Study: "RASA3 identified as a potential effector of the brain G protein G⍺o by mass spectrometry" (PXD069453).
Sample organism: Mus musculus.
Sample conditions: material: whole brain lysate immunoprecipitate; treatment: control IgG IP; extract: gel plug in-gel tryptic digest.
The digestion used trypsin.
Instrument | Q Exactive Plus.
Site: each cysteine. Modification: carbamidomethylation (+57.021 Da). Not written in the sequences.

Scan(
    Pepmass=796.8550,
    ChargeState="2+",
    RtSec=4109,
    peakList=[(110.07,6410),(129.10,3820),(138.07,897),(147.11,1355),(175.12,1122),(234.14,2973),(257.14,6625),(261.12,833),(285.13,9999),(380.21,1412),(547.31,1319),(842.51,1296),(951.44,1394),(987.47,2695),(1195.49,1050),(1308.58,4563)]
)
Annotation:
147.11: y1
234.14: y2
547.31: y5
951.44: y9
1195.49: y11
1308.58: y12
285.13: b2
129.10: y1-H2O
380.21: b3-H2O
257.14: a2
110.07: imm. H
Top candidate: HFLEDSSDDAELSK
Conf.: highly likely
Elemental formula: C67H101N17O28 | Bond coverage: 6 of 13 | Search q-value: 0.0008 | Source protein: Septin-4 (Septin4, P28661) | Residues: 23-36 | Protein's organism: Mus musculus | Order not fixed by the main ion series: H1-F2, E4-D5, S6-D9, A10-L12